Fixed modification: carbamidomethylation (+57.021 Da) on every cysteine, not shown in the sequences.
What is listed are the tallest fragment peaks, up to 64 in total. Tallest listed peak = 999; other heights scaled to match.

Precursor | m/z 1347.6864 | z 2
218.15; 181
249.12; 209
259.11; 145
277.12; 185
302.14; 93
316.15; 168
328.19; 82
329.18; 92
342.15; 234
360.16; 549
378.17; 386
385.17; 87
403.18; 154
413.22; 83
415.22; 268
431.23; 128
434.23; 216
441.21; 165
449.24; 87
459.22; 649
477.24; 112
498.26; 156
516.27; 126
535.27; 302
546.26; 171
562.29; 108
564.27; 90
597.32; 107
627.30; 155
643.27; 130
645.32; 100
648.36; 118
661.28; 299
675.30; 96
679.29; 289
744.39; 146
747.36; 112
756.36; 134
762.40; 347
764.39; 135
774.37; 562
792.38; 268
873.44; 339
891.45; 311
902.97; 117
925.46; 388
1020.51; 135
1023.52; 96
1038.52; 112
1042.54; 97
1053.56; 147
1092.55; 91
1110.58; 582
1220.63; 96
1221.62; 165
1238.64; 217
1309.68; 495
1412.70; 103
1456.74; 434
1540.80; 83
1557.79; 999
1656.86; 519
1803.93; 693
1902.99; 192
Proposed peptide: EFTVSDLVFVTFAQGKYNLTSEAK - confident, 99%
Modifications: none; Formula: C124H188N28O39; Precursor error: -0.2 ppm; Share of listed intensity explained: 83%; Cleavages seen: 20 of 23; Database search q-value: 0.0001
Interpreted peaks:
- y14, 1557.79
- y16, 1803.93
- b4-H2O, 459.22
- y10, 1110.58
- b7-H2O, 774.37
- b3-H2O, 360.16
- y15, 1656.86
- y12, 1309.68
- b13, 1456.74
- y8, 925.46
- b3, 378.17
- y7, 762.40
- b8-H2O, 873.44
- b8, 891.45
- y5, 535.27
- b6-H2O, 661.28
- b6, 679.29
- internal VSDL, 415.22
- b7, 792.38
- b11, 1238.64
- y4, 434.23
- a2, 249.12
- y17, 1902.99
- b2, 277.12
- y2, 218.15
- b5-H2O, 546.26
- internal SDL, 316.15
- y11-NH3, 1221.62
- internal TVSD, 403.18
- y9, 1053.56
- y7-H2O, 744.39
- b2-H2O, 259.11
- b9-H2O, 1020.51
- a7, 764.39
- y6, 648.36
- b4, 477.24
- b9, 1038.52
- b11-H2O, 1220.63
- internal VSD, 302.14
- y3-H2O, 329.18
- b5, 564.27
- a4, 449.24
- internal DLV, 328.19

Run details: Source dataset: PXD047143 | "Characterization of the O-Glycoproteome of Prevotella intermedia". The material is from Prevotella intermedia ATCC 25611 = DSM 20706. Recorded for this sample: strain: ATCC 25611. For digestion, trypsin was used. MS/MS acquired on Orbitrap Fusion Lumos.